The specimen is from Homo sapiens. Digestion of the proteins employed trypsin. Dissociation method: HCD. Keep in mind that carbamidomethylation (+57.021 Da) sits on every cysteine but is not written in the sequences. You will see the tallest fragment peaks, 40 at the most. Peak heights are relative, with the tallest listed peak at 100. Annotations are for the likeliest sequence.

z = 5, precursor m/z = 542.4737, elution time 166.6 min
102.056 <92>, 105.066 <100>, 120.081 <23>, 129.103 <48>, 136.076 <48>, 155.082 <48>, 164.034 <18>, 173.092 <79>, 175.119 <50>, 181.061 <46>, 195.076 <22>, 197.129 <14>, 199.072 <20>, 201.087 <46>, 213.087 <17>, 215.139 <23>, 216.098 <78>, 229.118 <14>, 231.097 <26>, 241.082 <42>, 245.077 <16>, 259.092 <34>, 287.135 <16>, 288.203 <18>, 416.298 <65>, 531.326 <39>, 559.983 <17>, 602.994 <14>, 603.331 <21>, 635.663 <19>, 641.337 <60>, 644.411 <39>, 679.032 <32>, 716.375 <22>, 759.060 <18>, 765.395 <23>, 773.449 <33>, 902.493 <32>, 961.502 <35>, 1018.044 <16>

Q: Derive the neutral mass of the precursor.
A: Using (m/z − 1.00728) × 5, the mass is 2707.332 Da.

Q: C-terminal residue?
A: Arginine (R).

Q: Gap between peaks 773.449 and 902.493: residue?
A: gap=129.044; residue=glutamate (E); residue mass=129.043

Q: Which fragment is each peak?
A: 175.119 is y1, 288.203 is y2, 416.298 is y3, 531.326 is y4, 644.411 is y5, 773.449 is y6, 902.493 is y7, 559.983 is y13+++, 602.994 is y14+++, 961.502 is y15++, 641.337 is y15+++, 1018.044 is y16++, 679.032 is y16+++, 216.098 is b2, 287.135 is b3, 199.072 is b2-NH3, 173.092 is int(AE-CO), 201.087 is int(AE), 229.118 is int(ID), 231.097 is int(EE-CO), 241.082 is int(EE-H2O), 245.077 is int(DE), 259.092 is int(EE), 102.056 is imm E, 136.076 is imm Y, 603.331 is y14+++ isotope

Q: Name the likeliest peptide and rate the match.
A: SQAEEEIDEIRKSYQEELDKLR (prob. 99%)

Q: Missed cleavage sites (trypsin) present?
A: 3, after R11, K12 and K20.